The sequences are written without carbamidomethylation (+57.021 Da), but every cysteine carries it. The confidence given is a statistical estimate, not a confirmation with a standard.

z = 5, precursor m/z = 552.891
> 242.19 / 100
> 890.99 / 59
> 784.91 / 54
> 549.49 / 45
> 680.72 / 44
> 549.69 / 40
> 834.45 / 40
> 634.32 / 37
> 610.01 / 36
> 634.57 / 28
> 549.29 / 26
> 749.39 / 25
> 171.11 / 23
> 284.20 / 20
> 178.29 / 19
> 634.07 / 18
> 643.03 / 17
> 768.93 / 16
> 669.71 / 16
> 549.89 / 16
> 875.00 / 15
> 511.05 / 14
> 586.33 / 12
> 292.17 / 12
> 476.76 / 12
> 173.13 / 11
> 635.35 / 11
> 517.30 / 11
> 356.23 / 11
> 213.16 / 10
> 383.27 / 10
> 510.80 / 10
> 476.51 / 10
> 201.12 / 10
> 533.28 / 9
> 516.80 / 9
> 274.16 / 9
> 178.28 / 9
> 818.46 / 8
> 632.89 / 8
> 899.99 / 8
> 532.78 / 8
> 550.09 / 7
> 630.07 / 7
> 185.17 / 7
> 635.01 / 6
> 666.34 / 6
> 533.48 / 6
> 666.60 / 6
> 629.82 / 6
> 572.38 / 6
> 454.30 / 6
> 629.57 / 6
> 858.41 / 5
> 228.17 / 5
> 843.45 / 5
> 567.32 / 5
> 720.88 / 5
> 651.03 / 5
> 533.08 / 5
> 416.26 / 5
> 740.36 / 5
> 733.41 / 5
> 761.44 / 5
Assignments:
m/z 572.38: y5
m/z 632.89: y11^2
m/z 635.01: y17^3
m/z 533.08: y23^5
m/z 228.17: b2 +VK
m/z 858.41: b7
m/z 242.19: y2-H2O
m/z 549.29: precursor-H2O^5
m/z 549.49: precursor-NH3^5
m/z 533.28: y23^5 iso1
m/z 533.48: y23^5 iso2
m/z 549.69: precursor-NH3^5 iso1
m/z 549.89: precursor-NH3^5 iso2
m/z 550.09: precursor-NH3^5 iso3
m/z 635.35: y17^3 iso1
Best candidate: VKTNYDHPSAMDHSLLLEHLQALK, probability 60%
Observed mass: 2759.419 Da

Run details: The sample under study is from Escherichia coli. Conditions of this sample: fraction: peptide SEC fraction 7. Proteins were cut into peptides with trypsin. Instrument used: Orbitrap Fusion Lumos. Fragmentation used: HCD.